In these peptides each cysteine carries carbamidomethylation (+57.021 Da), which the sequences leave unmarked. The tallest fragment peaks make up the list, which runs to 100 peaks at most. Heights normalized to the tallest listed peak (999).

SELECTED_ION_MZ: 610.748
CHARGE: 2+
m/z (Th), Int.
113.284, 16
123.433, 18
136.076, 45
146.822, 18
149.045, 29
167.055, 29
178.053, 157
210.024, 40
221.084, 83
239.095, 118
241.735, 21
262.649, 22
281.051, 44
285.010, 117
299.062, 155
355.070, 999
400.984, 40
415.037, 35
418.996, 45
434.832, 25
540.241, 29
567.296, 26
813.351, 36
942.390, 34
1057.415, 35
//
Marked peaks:
* 136.076 = Y immonium
* 540.241 = y4
* 813.351 = y6
* 942.390 = y7
* 1057.415 = y8
Sequence: YDECLDSYR, highly likely
Modifications: only the fixed ones; Elemental formula: C51H73N13O20S; Calculated mass: 1219.4816 Da; Share of listed intensity explained: 8%; Backbone bonds with an ion: 4 of 8; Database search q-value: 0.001; Protein: Signal recognition particle subunit SRP72 (Srp72, Q5BHY9); Protein's organism: Drosophila melanogaster; Observed mass: 1219.481 Da; Stretches of unproven order: C4-L5, D6-R9

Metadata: Sampled organism(s): Drosophila melanogaster. Conditions of this sample: strain: S2 cell line; material: cells; extract: anti-HA immunoprecipitate, in-gel digest. Protease used: trypsin. Acquisition was done on Orbitrap Fusion Lumos. Fragments with a clear isotope pattern were recalculated as singly charged ions.